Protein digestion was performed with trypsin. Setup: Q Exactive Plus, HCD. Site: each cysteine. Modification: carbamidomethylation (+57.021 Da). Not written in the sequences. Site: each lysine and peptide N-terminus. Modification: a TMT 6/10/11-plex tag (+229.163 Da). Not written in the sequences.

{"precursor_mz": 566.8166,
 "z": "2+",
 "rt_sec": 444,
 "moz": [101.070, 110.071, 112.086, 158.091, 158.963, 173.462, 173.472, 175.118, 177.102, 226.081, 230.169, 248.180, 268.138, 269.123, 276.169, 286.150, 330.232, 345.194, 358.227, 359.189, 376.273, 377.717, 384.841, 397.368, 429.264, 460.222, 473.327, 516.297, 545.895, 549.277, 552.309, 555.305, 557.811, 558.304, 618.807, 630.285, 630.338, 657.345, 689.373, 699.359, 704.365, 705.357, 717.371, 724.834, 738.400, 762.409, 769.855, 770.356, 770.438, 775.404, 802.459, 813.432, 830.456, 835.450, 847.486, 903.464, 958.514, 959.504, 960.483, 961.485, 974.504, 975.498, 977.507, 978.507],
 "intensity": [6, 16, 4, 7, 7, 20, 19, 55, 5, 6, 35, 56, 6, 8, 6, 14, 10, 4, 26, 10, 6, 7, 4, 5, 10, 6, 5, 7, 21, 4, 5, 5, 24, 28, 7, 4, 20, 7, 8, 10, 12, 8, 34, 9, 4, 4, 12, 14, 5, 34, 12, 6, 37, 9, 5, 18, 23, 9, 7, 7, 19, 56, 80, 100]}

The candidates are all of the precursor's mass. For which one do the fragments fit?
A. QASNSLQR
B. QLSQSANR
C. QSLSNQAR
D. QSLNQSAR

A - QASNSLQR. A count of matched b and y ions gives 10 for A, 4 for B, 4 for C and 4 for D.

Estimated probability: 0.99
Ions assigned: 175.118 = y1, 704.365 = y6, 775.404 = y7, 358.227 = b1, 429.264 = b2, 516.297 = b3, 630.338 = b4, 717.371 = b5, 830.456 = b6, 958.514 = b7, 158.091 = y1-NH3, 286.150 = y2-NH3, 699.359 = b5-H2O, 813.432 = b6-NH3, 330.232 = a1, 689.373 = a5, 802.459 = a6, 557.811 = p-H2O++, 558.304 = p-NH3++, 101.070 = imm. Q, 112.086 = imm. R-NH3, 230.169 = intact tag